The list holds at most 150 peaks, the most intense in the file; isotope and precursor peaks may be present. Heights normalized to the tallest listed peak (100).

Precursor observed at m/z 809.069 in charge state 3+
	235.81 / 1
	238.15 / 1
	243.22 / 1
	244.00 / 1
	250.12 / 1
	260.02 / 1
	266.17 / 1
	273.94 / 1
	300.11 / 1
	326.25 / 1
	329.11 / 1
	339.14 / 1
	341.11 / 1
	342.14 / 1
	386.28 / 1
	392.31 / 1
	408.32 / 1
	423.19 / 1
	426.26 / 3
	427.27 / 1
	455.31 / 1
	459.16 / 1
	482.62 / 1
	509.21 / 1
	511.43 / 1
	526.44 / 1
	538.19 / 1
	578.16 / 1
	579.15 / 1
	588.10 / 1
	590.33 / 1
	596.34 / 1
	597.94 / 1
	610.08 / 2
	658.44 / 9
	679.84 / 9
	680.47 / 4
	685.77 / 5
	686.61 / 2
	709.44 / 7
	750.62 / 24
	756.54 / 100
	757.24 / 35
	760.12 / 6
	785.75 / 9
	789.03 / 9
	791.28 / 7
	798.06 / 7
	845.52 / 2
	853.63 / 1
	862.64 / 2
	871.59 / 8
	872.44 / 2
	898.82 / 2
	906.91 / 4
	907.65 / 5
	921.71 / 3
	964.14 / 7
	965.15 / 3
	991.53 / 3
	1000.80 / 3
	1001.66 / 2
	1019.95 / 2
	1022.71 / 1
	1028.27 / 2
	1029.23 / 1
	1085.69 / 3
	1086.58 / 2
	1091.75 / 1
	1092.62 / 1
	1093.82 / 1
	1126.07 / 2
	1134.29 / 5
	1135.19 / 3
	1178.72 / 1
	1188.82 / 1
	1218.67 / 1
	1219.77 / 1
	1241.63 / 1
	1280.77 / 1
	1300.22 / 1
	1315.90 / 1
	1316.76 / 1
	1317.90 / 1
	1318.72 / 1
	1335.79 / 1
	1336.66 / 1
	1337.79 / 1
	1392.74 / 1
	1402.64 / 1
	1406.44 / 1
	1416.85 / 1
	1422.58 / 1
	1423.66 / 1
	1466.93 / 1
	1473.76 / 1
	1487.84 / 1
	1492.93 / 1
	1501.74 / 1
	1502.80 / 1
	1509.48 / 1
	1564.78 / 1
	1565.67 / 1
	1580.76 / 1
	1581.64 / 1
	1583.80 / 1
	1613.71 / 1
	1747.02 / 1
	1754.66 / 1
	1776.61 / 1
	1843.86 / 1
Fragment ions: {"426.26": "y4", "709.44": "y7 +PSV", "845.52": "y8 +K[Label:13C(6)15N(2)]", "610.08": "y12++", "658.44": "y13++ +P", "871.59": "y17++", "906.91": "y18++ +A", "964.14": "y19++ +N", "685.77": "y20+++ +Q", "1085.69": "y21++ +D", "1134.29": "y22++ +P", "756.54": "y22+++", "785.75": "y23+++ +S", "791.28": "b16++", "1000.80": "b20++", "862.64": "y17-H2O++", "679.84": "y20-H2O+++", "750.62": "y22-H2O+++", "427.27": "y4 iso1"}
Top candidate: ASPDQNASTHTPQSSAK[Label:13C(6)15N(2)]PSVPSSK[Label:13C(6)15N(2)] 99%
Mods: a heavy SILAC label on K17 and a heavy SILAC label on K24 | Calculated monoisotopic mass: 2424.1852 Da | Backbone bonds with an ion: 12 of 23 | From protein: Clathrin interactor 1 (Clint1, Q99KN9) | Protein positions: 306-329

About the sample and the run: Sampled organism(s): Mus musculus. Sample details: strain: C2; material: myotubes; treatment: electrical pulse stimulation 4 h; time: differentiation day 4; extract: streptavidin pull-down of biotinylated proteins; mixed conditions: BirA* control, BirA*-FLNc d18-21 with biotin, BirA*-FLNc d18-21 without biotin. Proteolysis: trypsin. Spectra were acquired on LTQ Orbitrap Elite. Fragment m/z values are accurate only to about 0.5.